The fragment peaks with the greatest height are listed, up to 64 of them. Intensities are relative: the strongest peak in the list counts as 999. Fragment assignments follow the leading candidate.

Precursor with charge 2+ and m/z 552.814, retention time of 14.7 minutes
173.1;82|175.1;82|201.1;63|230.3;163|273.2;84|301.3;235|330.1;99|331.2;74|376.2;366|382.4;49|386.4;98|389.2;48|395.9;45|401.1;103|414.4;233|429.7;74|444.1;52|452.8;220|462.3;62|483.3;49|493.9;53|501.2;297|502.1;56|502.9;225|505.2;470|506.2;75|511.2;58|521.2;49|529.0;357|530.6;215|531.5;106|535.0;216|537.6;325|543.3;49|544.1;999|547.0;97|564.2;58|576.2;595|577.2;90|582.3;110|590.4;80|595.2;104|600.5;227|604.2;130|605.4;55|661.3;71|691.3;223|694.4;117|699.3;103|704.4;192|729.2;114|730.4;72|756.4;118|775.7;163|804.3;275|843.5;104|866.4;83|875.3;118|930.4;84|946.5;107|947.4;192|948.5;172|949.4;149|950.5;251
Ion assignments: y1 175.1; y6 604.2; y7 691.3; y8 804.3; b1 301.3; b2 414.4; b3 501.2; b5 699.3; b6 756.4; b7 843.5; b8 930.4; y4-NH3 389.2; b3-H2O 483.3; a1 273.2; prec-H2O^2+ 544.1; b3 iso1 502.1; y6 iso1 605.4
Best candidate: (tmt)-ALSPTGSSR
How sure: very high, 99%
Also possible: none
Mods: a TMT 6/10/11-plex tag on the N-terminus | Formula: C43[13C]4H82N13[15N]O16 | Calculated mass: 1103.6138 Da | Intensity explained: 31% | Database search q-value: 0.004 | Precursor neutral mass: 1103.613 Da | Stretches of unproven order: P4-T5

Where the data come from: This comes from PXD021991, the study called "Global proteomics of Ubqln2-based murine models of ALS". The study's record names Homo sapiens and Mus musculus. The sample: material: hippocampus; tmt channels: Ubqln2 knockout and wild type littermates mixed; method: TMT10-plex SPS-MS3, Orbitrap Fusion; fraction: 4. Proteolysis was carried out with trypsin. Ion dissociation was performed by CID. Fragment m/z values are accurate only to about 0.5.